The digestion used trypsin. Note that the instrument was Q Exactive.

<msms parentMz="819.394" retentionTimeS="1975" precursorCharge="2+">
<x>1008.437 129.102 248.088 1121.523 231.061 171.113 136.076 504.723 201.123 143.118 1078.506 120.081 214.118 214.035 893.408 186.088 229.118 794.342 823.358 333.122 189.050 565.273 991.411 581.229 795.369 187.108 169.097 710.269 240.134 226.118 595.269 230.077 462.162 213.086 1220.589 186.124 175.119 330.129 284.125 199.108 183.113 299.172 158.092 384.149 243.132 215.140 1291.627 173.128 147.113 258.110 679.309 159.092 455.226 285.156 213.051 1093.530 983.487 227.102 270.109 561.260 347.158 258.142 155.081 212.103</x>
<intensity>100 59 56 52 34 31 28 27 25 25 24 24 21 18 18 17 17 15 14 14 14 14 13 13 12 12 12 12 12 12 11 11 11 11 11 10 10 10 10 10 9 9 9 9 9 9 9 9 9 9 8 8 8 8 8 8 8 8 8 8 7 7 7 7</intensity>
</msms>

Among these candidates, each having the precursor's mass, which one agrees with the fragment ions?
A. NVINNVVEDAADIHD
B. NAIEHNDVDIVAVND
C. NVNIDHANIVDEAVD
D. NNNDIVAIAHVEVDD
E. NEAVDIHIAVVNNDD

NAIEHNDVDIVAVND, candidate B.

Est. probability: 99%
Peaks accounted for: 248.088 (y2); 347.158 (y3); 186.088 (b2); 299.172 (b3); 565.273 (b5); 679.309 (b6); 794.342 (b7); 893.408 (b8); 1008.437 (b9); 504.723 (b9^2); 1121.523 (b10); 561.260 (b10^2); 1220.589 (b11); 1291.627 (b12); 230.077 (y2-H2O); 231.061 (y2-NH3); 330.129 (y3-NH3); 991.411 (b9-NH3); 158.092 (a2); 1093.530 (a10); 143.118 (int. VA-CO); 171.113 (int. VA); 186.124 (int. VN-CO); 201.123 (int. DI-CO); 214.118 (int. VN); 215.140 (int. IE-CO); 229.118 (int. DI); 243.132 (int. IE); 285.156 (int. AVN)